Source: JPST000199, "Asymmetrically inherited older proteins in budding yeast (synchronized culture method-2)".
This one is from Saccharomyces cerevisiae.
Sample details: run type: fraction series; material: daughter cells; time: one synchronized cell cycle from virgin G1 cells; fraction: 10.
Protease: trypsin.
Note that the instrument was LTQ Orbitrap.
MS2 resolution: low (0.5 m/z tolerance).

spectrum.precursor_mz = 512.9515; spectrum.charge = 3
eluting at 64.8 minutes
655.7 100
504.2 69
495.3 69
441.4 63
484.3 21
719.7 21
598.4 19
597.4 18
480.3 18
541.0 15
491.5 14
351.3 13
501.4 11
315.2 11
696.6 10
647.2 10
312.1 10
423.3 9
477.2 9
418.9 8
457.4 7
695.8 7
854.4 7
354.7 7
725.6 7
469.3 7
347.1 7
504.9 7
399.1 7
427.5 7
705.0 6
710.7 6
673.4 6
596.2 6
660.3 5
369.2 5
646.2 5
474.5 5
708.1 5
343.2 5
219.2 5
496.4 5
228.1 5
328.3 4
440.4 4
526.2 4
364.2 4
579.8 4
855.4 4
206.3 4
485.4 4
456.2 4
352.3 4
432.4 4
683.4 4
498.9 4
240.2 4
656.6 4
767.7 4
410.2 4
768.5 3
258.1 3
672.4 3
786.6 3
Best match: VKNDLLEQLHAEK (prob. 0.99)
PTMs: none | Error: +1.2 ppm | Bond coverage: 9 of 12 | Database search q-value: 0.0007 | Source protein: Ribose-5-phosphate isomerase (RKI1, Q12189) | Location: 173-185 | Species: Saccharomyces cerevisiae
Marked peaks: 347.1 [y3 +AEK] | 484.3 [y4 +H] | 597.4 [y5 +L] | 725.6 [y6 +Q] | 854.4 [y7 +E] | 541.0 [y9^2+ +LL] | 598.4 [y10^2+ +D] | 655.7 [y11^2+ +N] | 719.7 [y12^2+ +K] | 480.3 [y12^3+] | 228.1 [b2 +VK] | 457.4 [b4 +ND] | 683.4 [b6 +LL] | 485.4 [y4 isotope] | 855.4 [y7 isotope]